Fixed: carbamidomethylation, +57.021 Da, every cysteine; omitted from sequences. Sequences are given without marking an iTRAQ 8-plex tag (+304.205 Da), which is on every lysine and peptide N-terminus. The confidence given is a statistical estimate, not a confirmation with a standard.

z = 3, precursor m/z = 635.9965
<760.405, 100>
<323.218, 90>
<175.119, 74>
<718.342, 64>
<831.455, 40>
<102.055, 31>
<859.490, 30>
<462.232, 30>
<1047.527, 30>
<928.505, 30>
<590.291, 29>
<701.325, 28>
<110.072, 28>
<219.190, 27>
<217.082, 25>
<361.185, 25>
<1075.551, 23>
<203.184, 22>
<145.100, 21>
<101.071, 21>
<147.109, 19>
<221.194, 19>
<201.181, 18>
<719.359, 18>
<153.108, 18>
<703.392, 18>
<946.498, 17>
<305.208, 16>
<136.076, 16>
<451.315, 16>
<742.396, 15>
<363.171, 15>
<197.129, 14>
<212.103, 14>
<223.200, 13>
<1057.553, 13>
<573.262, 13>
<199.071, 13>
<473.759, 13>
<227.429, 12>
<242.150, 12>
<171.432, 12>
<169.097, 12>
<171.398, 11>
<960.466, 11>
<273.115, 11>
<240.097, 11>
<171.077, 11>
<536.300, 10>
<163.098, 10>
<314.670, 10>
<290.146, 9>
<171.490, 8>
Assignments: 175.119 -> y1 +R, 290.146 -> y2 +D, 361.185 -> y3 +A, 462.232 -> y4 +T, 590.291 -> y5 +Q, 718.342 -> y6 +Q, 960.466 -> y8 +EI, 1047.527 -> y9 +S, 703.392 -> b4, 760.405 -> b5 +G, 859.490 -> b6 +V, 946.498 -> b7 +S, 1075.551 -> b8 +E, 273.115 -> y2-NH3, 573.262 -> y5-NH3, 701.325 -> y6-NH3, 742.396 -> b5-H2O, 928.505 -> b7-H2O, 1057.553 -> b8-H2O, 199.071 -> int SE-H2O, 217.082 -> int SE, 242.150 -> int IQ, 101.071 -> Q immonium, 102.055 -> E immonium
Proposed sequence: Q[Ammonia-loss]LSSGVSEIQQTADR
Match confidence: 0.70
Measured neutral mass: 1904.968 Da

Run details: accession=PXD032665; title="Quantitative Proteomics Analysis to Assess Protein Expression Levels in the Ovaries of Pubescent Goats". Species: Capra hircus. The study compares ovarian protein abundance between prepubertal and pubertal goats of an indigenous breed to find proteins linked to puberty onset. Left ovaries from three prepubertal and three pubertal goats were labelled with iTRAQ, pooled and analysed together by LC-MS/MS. Conditions of this sample: strain: Anhui white goat; material: ovary; itraq mix: prepubertal and pubertal ovaries. Protein digestion was performed with trypsin. Run on Q Exactive HF.